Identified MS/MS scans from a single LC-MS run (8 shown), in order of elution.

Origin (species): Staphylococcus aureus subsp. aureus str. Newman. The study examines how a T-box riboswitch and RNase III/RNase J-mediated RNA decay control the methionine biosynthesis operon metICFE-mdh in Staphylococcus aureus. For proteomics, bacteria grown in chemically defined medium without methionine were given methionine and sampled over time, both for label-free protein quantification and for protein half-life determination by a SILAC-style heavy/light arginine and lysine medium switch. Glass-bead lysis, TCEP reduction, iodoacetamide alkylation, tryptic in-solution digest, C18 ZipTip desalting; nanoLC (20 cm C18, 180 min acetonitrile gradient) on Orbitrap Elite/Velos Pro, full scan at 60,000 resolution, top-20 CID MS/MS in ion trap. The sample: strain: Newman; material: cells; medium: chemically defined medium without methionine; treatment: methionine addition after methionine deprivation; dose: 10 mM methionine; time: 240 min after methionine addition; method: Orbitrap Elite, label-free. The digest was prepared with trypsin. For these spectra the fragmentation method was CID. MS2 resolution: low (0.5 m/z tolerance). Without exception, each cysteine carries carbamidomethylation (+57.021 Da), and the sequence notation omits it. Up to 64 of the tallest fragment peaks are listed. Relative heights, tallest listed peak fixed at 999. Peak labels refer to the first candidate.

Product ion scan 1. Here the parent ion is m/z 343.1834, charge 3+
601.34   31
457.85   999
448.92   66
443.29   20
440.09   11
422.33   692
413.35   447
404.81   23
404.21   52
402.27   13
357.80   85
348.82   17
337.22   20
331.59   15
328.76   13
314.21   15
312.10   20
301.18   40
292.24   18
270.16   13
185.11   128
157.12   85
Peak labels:
ion	m/z
y2 +HR	312.10
y5 +GTM	601.34
y5(2+)	301.18
y6(2+) +L	357.80
y7(2+) +E	422.33
y8(2+) +A	457.85
b2 +IA	185.11
b3 +E	314.21
y7-H2O(2+)	413.35
y8-H2O(2+)	448.92
a2 or y1-H2O	157.12
First choice: IAELGTMHR
Confidence in the match: very high
Chemical formula: C43H74N14O13S | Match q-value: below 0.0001

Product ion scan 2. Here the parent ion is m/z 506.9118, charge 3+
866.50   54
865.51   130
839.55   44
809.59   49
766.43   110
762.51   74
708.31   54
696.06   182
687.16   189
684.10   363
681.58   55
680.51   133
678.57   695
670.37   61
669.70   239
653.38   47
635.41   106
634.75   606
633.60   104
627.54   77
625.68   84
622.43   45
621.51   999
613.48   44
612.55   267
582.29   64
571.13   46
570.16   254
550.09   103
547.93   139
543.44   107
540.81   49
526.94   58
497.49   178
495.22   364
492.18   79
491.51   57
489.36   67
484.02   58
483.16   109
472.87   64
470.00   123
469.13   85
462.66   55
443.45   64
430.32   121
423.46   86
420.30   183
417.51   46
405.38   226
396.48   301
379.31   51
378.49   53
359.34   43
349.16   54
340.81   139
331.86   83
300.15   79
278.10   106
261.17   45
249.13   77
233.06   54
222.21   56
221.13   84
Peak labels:
ion	m/z
y3 +FEK	423.46
y5 +EK	680.51
y5(2+)	340.81
y6 +E	809.59
y6(2+)	405.38
y7(2+) +R	483.16
y8(2+) +E	547.93
y9(2+) +F	621.51
y10(2+) +N	678.57
b2 +YN	278.10
b6	839.55
b6(2+)	420.30
b10(2+)	687.16
y5-H2O(2+)	331.86
b2-NH3	261.17
y5+i	681.58
First choice: YNFEREEKFEK
Confidence in the match: very high
Chemical formula: C69H99N17O22 | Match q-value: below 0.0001

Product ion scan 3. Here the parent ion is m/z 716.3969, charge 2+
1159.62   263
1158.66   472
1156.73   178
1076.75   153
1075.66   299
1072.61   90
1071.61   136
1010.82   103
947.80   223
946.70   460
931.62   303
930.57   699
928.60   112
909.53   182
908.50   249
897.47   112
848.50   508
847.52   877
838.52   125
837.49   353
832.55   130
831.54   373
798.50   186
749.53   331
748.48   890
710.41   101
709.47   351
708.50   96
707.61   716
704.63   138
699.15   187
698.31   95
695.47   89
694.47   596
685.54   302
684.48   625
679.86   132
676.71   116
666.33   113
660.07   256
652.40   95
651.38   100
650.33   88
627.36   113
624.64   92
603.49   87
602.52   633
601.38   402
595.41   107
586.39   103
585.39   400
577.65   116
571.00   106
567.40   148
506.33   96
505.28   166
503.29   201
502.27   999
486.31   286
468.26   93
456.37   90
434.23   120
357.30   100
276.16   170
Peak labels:
ion	m/z
y2 +TR	276.16
y4 +PE	502.27
y5 +V	601.38
y6 +F	748.48
y7 +V	847.52
y8 +V	946.70
y9 +E	1075.66
y10(2+) +K	602.52
y11(2+) +D	660.07
b3 +LDK	357.30
b4 +E	486.31
b5 +V	585.39
b6 +V	684.48
b7 +F	831.54
b8 +V	930.57
b10 +PE	1156.73
y8-H2O	928.60
b4-H2O	468.26
b5-H2O	567.40
p-H2O(2+)	707.61
y4+i	503.29
b5+i	586.39
b6+i	685.54
y6+i	749.53
b7+i	832.55
y7+i	848.50
b8+i	931.62
y8+i	947.80
y9+i	1076.75
First choice: LDKEVVFVPETR
Confidence in the match: very high
Chemical formula: C65H106N16O20 | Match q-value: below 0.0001

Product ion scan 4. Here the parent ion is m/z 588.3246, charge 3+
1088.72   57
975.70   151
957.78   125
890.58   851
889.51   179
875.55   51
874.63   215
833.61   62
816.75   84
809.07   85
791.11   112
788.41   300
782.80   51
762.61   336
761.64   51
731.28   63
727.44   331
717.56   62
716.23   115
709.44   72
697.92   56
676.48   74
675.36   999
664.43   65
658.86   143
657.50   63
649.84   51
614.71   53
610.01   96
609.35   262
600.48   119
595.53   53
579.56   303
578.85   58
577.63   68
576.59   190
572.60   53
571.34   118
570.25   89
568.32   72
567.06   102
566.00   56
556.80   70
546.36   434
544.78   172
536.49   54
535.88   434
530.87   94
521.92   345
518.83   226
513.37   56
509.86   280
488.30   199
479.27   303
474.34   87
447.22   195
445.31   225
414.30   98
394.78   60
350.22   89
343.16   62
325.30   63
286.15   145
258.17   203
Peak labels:
ion	m/z
y4	447.22
y5 +V	546.36
y6 +E	675.36
y7 +I	788.41
y7(2+)	394.78
y8 +T	889.51
y8(2+)	445.31
y9(2+) +F	518.83
b7	727.44
b8 +F	874.63
b9 +T	975.70
b9(2+)	488.30
b10 +I	1088.72
b11(2+) +E	609.35
b12(2+) +V	658.86
b13(2+) +N	716.23
b15(2+) +GE	809.07
y2-H2O	258.17
y9-H2O(2+)	509.86
b7-H2O	709.44
b9-H2O(2+)	479.27
b10-H2O(2+)	535.88
b11-H2O(2+)	600.48
b8+i	875.55
First choice: IGLKDSIFTIEVNGEK
Confidence in the match: very high
Chemical formula: C79H131N19O26 | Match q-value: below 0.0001

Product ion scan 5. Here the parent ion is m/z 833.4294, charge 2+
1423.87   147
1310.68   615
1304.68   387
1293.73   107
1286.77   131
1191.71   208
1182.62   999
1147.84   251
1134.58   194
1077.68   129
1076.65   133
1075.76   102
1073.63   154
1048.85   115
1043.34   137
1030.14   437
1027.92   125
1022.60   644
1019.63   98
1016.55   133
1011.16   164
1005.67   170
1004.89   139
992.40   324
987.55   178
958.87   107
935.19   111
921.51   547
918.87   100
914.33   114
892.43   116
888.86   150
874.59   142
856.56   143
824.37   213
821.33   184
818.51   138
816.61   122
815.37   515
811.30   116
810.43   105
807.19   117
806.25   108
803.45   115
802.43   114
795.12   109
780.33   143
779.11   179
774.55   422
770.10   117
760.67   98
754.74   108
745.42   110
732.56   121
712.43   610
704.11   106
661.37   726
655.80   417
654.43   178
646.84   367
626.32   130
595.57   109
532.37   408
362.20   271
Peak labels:
ion	m/z
y3 +SQK	362.20
y5 +GL	532.37
y6 +E	661.37
y7 +I	774.55
y8 +F	921.51
y9 +T	1022.60
y10 +C	1182.62
y11 +Q	1310.68
y11(2+)	655.80
y12 +I	1423.87
y12(2+)	712.43
b6	745.42
b7 +F	892.43
b9 +IE	1134.58
b10 +G	1191.71
b11 +L	1304.68
b5-H2O	626.32
b8-H2O	987.55
b11-H2O	1286.77
p-H2O(2+)	824.37
First choice: EIIQCTFIEGLSQK
Confidence in the match: very high
Chemical formula: C73H120N18O24S | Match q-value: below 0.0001

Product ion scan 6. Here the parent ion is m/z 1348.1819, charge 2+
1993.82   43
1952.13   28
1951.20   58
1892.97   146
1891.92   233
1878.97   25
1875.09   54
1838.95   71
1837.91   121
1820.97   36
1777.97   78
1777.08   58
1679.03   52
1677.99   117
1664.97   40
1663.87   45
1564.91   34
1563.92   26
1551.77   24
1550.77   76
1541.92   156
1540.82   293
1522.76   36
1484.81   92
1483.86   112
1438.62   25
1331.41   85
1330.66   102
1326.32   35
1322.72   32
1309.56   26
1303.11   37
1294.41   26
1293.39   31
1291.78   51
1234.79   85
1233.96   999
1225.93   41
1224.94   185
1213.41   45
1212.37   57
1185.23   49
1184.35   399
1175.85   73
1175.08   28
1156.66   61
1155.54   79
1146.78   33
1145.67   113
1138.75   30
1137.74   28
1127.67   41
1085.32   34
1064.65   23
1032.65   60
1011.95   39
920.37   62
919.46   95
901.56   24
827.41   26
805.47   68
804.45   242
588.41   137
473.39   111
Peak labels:
ion	m/z
y4	473.39
y5 +D	588.41
y7 +TD	804.45
y8 +D	919.46
y9 +I	1032.65
y10 +L	1145.67
y13 +PQI	1483.86
y14 +G	1540.82
y15 +H	1677.99
y16 +C	1837.91
y19(2+) +FAI	1085.32
y21(2+) +PT	1184.35
y22(2+) +V	1233.96
b10	1155.54
b12 +GP	1309.56
b14 +QI	1550.77
b15 +L	1663.87
b16 +I	1777.08
b17 +D	1891.92
y8-H2O	901.56
y16-NH3	1820.97
y22-H2O(2+)	1224.94
y7+i	805.47
y8+i	920.37
y10+i	1146.78
b10+i	1156.66
y13+i	1484.81
y14+i	1541.92
b14+i	1551.77
b15+i	1664.97
y15+i	1679.03
b16+i	1777.97
y16+i	1838.95
b17+i	1892.97
First choice: NDVPTFAICHGPQILIDTDDLKGR
Confidence in the match: very high
Chemical formula: C117H187N33O38S | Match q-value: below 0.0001

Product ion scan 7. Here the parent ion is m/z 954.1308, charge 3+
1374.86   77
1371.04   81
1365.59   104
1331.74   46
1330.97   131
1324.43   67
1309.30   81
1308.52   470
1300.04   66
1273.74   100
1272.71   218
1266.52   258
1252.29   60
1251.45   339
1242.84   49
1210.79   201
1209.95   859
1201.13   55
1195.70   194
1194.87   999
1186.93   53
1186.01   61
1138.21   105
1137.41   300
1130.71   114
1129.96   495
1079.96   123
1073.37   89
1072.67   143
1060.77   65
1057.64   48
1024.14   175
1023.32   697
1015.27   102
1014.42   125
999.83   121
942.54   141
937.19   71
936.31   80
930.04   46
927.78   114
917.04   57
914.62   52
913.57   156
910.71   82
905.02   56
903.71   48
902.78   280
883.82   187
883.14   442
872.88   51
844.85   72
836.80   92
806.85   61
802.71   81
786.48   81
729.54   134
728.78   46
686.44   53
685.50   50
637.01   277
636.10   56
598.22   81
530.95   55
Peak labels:
ion	m/z
y6	685.50
y8 +PM	913.57
y9 +F	1060.77
y9(2+)	530.95
y11 +PD	1272.71
y11(2+)	637.01
y13(2+) +GQ	729.54
y15(2+) +TI	836.80
y18(2+) +VNL	999.83
y22(2+)	1251.45
y23(2+) +N	1308.52
y24(2+) +N	1365.59
y24(3+)	910.71
b18(2+)	1023.32
y20(2+) or b20(2+)	1137.41
y21(2+) or b21(2+)	1194.87
y8+i	914.62
y11+i	1273.74
First choice: MNNLDDCVNLTIGQPDFPMPDVVKK
Confidence in the match: very high
Chemical formula: C123H198N32O40S3 | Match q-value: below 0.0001

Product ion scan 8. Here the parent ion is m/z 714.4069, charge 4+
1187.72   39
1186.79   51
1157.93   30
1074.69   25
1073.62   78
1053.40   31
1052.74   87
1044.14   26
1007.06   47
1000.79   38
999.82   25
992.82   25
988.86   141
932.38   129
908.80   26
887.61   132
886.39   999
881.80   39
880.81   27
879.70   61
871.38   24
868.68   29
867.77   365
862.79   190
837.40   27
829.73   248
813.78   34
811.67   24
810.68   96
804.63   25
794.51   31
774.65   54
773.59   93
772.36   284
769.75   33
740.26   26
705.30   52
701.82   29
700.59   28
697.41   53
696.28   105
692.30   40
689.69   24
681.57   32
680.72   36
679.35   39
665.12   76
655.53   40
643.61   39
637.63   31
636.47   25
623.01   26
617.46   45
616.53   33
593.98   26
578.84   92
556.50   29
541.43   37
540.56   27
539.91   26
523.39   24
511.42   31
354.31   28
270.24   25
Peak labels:
ion	m/z
y15(2+)	867.77
y15(3+)	578.84
y16(2+) +E	932.38
y17(2+) +I	988.86
y18(2+) +Q	1052.74
y20(3+) +PI	772.36
y22(3+) +GD	829.73
y23(3+) +V	862.79
y24(3+) +A	886.39
b3 +VVA	270.24
b6 +VGD	541.43
y18-H2O(3+)	696.28
y21(3+) or y14-NH3(2+)	810.68
First choice: VVAVGDPIQIEPVVTLESHLIDNIRK
Confidence in the match: high
Chemical formula: C128H216N34O39 | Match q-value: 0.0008